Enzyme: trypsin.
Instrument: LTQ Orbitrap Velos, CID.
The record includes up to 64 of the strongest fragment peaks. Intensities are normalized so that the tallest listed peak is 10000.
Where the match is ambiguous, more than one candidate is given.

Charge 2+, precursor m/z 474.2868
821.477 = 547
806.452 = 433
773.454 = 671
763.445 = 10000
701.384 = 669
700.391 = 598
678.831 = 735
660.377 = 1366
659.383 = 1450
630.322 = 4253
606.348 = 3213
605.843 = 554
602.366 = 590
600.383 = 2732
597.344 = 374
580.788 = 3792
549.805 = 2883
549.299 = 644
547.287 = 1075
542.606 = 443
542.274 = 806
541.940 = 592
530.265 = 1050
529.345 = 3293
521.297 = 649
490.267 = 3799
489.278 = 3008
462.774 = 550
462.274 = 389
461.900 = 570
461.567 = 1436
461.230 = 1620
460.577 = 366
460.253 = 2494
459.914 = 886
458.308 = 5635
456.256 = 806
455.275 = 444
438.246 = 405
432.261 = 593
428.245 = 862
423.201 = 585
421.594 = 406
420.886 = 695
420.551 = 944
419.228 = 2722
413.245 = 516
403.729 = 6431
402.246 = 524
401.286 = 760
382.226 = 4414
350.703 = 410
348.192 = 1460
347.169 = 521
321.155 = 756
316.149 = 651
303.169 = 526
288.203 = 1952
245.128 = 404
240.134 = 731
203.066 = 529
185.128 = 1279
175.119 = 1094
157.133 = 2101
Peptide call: AIYAAGIIR [99%]
Elemental formula: C44H74N12O11 | Calculated mass: 946.5600 Da | Precursor mass error: -1.0 ppm | Matched intensity: 46% | Backbone bonds with an ion: 7 of 8 | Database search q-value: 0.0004 | Measured neutral mass: 946.559 Da | Residues the ladder does not order: A1-I2
Peak labels: a2 at 157.133, y1 at 175.119, b2 at 185.128, y2 at 288.203, b3 at 348.192, y7^2 at 382.226, y3 at 401.286, b4 at 419.228, y4 at 458.308, a5 at 462.274, b5 at 490.267, y5 at 529.345, b6 at 547.287, y6 at 600.383, b7 at 660.377, y7 at 763.445, b8 at 773.454